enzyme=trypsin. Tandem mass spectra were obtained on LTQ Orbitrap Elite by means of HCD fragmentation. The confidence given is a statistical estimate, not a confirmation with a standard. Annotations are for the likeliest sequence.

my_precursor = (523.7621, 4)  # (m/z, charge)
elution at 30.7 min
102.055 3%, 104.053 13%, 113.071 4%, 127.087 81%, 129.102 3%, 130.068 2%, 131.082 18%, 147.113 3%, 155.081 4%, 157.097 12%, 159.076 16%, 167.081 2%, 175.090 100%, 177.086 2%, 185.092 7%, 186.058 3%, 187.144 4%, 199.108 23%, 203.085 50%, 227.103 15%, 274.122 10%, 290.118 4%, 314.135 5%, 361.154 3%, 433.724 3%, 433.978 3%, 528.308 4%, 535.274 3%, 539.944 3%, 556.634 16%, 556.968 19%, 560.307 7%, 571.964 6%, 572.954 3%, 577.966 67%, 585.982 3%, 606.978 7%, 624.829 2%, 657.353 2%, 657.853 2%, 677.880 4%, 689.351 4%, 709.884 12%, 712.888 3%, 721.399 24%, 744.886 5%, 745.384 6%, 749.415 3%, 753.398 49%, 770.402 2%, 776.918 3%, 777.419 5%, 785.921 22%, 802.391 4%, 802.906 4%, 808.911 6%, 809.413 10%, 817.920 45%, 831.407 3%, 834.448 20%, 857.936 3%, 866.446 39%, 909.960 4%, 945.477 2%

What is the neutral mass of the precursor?
2091.019 Da, the result of (m/z minus 1.00728) times 4.

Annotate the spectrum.
147.11: y1 +K | 749.42: y5 | 560.31: y8++ +VRD | 624.83: y9++ +E | 709.88: y11++ +GL | 753.40: y12++ +S | 817.92: y13++ +E | 866.45: y14++ +P | 577.97: y14+++ | 909.96: y15++ +S | 606.98: y15+++ | 945.48: y16++ +A | 203.09: b2 +AM | 274.12: b3 +A | 361.15: b4 +S | 129.10: y1-H2O | 528.31: y8-CH4SO++ | 677.88: y11-CH4SO++ | 721.40: y12-CH4SO++ | 744.89: y12-NH3++ | 785.92: y13-CH4SO++ | 808.91: y13-H2O++ | 809.41: y13-NH3++ | 834.45: y14-CH4SO++ | 857.94: y14-NH3++ | 175.09: a2 | 131.08: internal-AS-CO | 157.10: internal-SP-CO | 159.08: internal-AS | 167.08: internal-SP-H2O | 185.09: internal-SP | 199.11: internal-PE-CO | 227.10: internal-PE | 290.12: internal-MAS | 314.14: internal-SPE | 102.06: immonium E | 104.05: immonium M | 745.38: y12-NH3++ 13C

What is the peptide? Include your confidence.
AMASPESGLEVRDRM[+15.9949]WLK
Conf.: very high, 98%

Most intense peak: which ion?
The ion a2 gives the peak at m/z 175.090; it corresponds to the first 2 residues (AM), charge 1+, minus CO.